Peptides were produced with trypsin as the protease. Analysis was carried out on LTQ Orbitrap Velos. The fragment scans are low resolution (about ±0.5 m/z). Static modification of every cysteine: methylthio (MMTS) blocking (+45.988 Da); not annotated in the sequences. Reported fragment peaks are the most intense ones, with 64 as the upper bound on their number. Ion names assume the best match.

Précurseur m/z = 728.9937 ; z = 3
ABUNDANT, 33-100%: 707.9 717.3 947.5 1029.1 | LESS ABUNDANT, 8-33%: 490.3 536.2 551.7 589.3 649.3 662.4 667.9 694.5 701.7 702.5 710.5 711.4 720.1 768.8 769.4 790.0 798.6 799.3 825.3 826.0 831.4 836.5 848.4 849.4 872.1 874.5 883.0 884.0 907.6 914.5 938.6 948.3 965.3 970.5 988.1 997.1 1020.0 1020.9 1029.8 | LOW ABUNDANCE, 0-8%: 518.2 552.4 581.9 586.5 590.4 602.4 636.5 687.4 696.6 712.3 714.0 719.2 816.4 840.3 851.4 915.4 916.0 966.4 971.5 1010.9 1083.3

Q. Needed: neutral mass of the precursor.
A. (m/z − 1.00728) × 3 = 2183.959 Da.

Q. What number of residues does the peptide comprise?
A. Peptide length = 18 residues.

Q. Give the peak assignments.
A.
* 490.3 = y4
* 518.2 = b4-H2O
* 536.2 = b4
* 551.7 = y9^2
* 589.3 = y5
* 590.4 = y5 iso1
* 649.3 = b5
* 667.9 = b11^2
* 687.4 = y6-NH3
* 694.5 = y12^2
* 768.8 = y13^2
* 790.0 = b13-H2O^2
* 798.6 = b13^2
* 825.3 = y14^2
* 848.4 = b14^2
* 851.4 = y7
* 883.0 = y15^2
* 947.5 = y16^2
* 965.3 = y8 or b8-NH3
* 970.5 = b16^2
* 1020.0 = b17^2
* 1029.1 = y17^2
* 1083.3 = b9

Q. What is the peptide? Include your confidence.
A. KYEDICPSTHNM[Oxidation]DVPFVK - firm, 99%

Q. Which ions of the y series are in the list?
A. y4, y5, y7, y9, y12, y13, y14, y15, y16 and y17.

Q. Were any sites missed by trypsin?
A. Cleavage did not occur after K1; the total is 1.

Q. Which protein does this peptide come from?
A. Eukaryotic translation initiation factor 5A (BEMITA_LOCUS852, A0A9P0A196), residues 69 to 86.

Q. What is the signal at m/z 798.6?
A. That peak, m/z 798.6, is b13^2: the first 13 residues (KYEDICPSTHNMD), charge 2+.